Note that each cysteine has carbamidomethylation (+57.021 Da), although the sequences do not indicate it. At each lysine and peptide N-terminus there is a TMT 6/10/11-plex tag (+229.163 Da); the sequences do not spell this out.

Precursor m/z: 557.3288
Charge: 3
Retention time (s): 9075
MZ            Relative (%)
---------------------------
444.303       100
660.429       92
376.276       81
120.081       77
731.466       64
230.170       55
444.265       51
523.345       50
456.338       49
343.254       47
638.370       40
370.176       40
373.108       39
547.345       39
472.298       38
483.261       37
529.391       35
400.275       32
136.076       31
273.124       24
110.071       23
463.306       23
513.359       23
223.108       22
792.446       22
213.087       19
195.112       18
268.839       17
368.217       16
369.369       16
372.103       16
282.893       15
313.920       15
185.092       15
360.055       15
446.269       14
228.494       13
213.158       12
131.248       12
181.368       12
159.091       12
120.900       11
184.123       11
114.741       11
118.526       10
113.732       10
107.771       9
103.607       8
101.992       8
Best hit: GIFLAFGPDFK [98%]
Elemental formula: C77[13C]8H126N14[15N]2O18
Precursor mass error: +0.0 ppm
Matched intensity: 39%
Cleavages seen: 9 of 10
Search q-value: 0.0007
Neutral mass: 1668.965 Da
Residues the ladder does not order: G1-I2
Peaks accounted for:
660.43 b4
376.28 y1
120.08 imm(F)
731.47 b5
230.17 whole tag
523.35 y2
638.37 y3
547.35 b3
400.28 b2
792.45 y5
368.22 y4^2

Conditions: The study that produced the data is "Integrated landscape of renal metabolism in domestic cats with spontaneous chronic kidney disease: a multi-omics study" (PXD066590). The sample originates from Felis catus. The sample: material: kidney medulla. The sample was digested using trypsin. MS instrument: Orbitrap Fusion Lumos.